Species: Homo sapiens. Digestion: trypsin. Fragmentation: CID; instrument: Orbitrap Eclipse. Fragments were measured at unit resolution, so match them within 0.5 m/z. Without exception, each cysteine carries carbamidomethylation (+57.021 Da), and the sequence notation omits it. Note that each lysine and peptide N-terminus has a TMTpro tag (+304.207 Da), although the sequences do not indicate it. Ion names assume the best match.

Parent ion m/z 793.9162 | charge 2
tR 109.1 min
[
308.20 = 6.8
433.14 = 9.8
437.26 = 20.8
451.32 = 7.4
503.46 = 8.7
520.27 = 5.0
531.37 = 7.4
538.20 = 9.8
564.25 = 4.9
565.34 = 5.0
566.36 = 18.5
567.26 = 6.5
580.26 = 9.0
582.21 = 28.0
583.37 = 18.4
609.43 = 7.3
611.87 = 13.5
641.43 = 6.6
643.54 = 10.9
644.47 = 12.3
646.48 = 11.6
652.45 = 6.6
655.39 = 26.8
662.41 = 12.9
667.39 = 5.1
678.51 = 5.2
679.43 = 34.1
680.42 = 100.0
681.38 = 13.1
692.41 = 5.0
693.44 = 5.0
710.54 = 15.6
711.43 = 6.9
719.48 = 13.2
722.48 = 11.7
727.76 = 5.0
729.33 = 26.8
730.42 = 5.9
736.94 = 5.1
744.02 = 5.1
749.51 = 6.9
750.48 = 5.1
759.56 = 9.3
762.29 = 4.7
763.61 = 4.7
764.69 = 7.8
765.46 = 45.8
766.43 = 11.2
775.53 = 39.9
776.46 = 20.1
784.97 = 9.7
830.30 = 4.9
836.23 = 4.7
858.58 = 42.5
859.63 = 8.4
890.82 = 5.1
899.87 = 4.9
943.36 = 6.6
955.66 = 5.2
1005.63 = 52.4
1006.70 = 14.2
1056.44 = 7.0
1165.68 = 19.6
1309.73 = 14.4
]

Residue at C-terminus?
Methionine, M.

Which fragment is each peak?
y5 582.21, y6 729.33, y8 943.36, y9 1056.44, b2 531.37, b3 644.47, b4 759.56, b5 858.58, b6 1005.63, b7 1165.68, b9 1309.73, y5-H2O 564.25, a2 503.46, prec-H2O^2+ 784.97, y6 isotope 730.42, b5 isotope 859.63, b6 isotope 1006.70

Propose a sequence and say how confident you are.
{"LILDVFCGSQM": "99%"}

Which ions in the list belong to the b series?
b2, b3, b4, b5, b6, b7 and b9.

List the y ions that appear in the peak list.
y5, y6, y8 and y9.